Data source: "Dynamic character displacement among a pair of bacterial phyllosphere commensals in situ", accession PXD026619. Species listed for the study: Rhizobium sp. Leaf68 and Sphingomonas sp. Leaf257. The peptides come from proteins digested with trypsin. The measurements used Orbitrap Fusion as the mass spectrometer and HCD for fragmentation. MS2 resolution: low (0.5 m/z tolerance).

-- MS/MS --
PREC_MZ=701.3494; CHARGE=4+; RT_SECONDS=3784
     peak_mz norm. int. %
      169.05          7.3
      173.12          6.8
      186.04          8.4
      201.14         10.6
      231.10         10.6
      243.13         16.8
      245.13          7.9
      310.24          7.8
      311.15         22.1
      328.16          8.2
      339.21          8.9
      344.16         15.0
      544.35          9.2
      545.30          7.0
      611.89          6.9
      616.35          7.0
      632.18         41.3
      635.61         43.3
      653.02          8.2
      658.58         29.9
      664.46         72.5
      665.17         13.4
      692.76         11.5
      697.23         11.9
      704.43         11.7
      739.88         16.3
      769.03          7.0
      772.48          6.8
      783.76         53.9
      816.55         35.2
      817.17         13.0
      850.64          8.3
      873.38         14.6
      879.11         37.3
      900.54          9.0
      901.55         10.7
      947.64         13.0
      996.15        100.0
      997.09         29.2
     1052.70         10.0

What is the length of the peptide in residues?
Its length is 26 residues.

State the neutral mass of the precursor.
The m/z less the proton mass (1.00728), all multiplied by 4, is 2801.368 Da.

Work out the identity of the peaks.
y3++ at 201.14 | y11++ at 611.89 | y13++ at 704.43 | y14++ at 769.03 | y15++ at 850.64 | y16++ at 879.11 | y17++ at 947.64 | y17+++ at 632.18 | y18++ at 996.15 | y18+++ at 664.46 | y19++ at 1052.70 | y20+++ at 739.88 | y21+++ at 783.76 | y22+++ at 816.55 | y24+++ at 873.38 | b2 at 186.04 | b3 at 243.13 | b2-NH3 at 169.05 | b4-NH3 at 339.21 | a4 at 328.16

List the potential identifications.
1) ANGLVMLLPHGYEGQGPEHSSARPER (99%)

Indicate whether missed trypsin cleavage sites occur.
Missed sites: 0.

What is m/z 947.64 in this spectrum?
The m/z 947.64 peak is y17++, meaning the last 17 residues (HGYEGQGPEHSSARPER), charge 2+.

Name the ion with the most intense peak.
The ion y18++ gives the peak at m/z 996.15; it corresponds to the last 18 residues (PHGYEGQGPEHSSARPER), charge 2+.